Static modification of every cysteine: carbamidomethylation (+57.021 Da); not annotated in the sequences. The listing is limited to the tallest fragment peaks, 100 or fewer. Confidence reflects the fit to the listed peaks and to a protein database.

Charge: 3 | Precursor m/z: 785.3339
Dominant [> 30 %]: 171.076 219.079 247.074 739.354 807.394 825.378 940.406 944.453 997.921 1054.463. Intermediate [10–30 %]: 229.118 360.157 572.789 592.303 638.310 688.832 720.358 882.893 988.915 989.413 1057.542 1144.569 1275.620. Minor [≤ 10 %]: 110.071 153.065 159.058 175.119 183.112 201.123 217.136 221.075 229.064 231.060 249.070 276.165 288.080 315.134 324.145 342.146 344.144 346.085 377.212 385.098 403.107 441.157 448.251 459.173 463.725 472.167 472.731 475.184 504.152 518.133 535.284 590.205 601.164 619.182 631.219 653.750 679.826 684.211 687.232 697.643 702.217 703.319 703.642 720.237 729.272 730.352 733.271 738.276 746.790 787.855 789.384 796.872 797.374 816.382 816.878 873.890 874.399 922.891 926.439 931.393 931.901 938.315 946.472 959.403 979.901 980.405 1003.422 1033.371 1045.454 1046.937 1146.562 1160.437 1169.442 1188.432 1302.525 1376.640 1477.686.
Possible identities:
1. DMLDDDGDTTMSLHSQGSATTR [very strong]
Modifications: none
Molecular formula: C91H148N28O41S2
Calculated mass: 2352.9798 Da
Cleavages seen: 20 of 21
Protein: C-type lectin domain family 1 member A (CLEC1A, Q8NC01)
Position in protein: 10-31
Residues whose order the peaks leave open: D1-M2
Explained peaks: 110.071 immonium H; 175.119 y_1; 183.112 int SL-H2O; 201.123 int SL; 219.079 a_2; 229.064 b_2-H2O; 229.118 int LD; 231.060 int DD; 247.074 b_2; 276.165 y_2; 288.080 int DDG; 342.146 b_3-H2O; 344.144 int LDD; 346.085 int DDD; 360.157 b_3; 377.212 y_3; 403.107 int DDDG; 448.251 y_4; 459.173 int LDDD; 463.725 y_9-H2O++; 472.731 y_9++; 475.184 b_4; 535.284 y_5; 572.789 y_11++; 590.205 b_5; 592.303 y_6; 638.310 y_12++; 679.826 y_13-H2O++; 687.232 b_6-H2O; 688.832 y_13++; 720.358 y_7; 730.352 y_14-H2O++; 739.354 y_14++; 787.855 y_15-H2O++; 789.384 y_8-H2O; 796.872 y_15++; 797.374 y_15++ isotope; 807.394 y_8; 816.382 y_16-H2O++; 816.878 y_16-H2O++ isotope; 825.378 y_16++; 873.890 y_17-H2O++; 874.399 y_17-H2O++ isotope; 882.893 y_17++; 926.439 y_9-H2O; 931.393 y_18-H2O++; 931.901 y_18-NH3++; 940.406 y_18++; 944.453 y_9; 988.915 y_19-H2O++; 989.413 y_19-H2O++ isotope; 997.921 y_19++; 1045.454 y_20-H2O++; 1054.463 y_20++; 1057.542 y_10; 1144.569 y_11; 1275.620 y_12

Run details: The sample is from Homo sapiens. The protease used was trypsin. Fragmentation: HCD.